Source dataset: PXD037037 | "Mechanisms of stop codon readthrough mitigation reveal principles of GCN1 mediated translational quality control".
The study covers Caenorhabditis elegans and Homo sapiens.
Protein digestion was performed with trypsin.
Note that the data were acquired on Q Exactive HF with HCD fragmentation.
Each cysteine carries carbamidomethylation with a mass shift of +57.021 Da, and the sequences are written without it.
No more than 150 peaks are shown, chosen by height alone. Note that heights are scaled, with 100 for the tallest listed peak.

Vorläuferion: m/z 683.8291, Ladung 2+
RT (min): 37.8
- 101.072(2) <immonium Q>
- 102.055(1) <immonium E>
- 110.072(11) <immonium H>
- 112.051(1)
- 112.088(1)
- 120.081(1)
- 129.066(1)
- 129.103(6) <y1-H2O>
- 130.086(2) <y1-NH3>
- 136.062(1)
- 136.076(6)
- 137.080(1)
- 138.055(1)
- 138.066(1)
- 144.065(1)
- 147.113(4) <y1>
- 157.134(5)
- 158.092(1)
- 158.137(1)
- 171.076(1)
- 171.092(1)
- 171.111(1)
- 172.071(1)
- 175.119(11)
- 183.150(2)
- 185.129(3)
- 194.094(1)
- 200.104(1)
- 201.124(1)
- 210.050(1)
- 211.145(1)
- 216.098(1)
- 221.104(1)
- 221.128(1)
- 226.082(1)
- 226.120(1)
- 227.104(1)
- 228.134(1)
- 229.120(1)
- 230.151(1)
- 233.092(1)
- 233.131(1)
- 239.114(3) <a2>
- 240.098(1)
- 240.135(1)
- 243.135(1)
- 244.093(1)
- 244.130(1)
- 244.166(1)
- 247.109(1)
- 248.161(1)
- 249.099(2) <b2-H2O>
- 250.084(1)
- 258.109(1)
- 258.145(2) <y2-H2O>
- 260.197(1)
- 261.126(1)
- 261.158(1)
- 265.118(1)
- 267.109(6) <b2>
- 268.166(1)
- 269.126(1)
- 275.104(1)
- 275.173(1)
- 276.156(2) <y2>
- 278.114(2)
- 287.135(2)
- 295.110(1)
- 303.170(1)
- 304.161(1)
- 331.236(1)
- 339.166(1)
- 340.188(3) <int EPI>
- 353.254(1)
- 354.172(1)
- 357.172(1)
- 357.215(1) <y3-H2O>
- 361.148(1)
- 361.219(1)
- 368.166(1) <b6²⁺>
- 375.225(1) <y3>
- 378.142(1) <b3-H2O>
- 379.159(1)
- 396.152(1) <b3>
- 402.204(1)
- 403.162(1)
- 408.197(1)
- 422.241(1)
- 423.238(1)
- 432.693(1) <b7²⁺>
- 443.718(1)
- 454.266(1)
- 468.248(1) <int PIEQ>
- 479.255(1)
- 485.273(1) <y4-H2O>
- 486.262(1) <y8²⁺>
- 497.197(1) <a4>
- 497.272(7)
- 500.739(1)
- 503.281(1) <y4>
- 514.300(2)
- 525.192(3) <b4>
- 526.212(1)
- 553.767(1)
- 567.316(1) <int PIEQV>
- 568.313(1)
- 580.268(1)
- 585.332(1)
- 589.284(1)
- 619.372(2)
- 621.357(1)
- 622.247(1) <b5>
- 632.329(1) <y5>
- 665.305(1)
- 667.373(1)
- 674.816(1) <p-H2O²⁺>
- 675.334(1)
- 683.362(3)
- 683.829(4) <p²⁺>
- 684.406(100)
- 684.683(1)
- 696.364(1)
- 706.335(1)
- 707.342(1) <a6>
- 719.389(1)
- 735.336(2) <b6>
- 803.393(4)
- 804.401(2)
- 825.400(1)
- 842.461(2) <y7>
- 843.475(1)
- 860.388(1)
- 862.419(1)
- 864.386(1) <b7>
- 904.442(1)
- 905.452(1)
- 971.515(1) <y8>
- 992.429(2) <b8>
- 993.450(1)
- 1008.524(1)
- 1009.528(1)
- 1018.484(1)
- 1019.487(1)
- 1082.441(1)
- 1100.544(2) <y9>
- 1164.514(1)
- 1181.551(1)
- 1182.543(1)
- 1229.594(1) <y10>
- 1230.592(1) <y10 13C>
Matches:
- HEEEPIEQVEK [high]
Elemental formula: C58H91N15O23
Theoretical neutral mass: 1365.6412 Da
Precursor error: +1.8 ppm
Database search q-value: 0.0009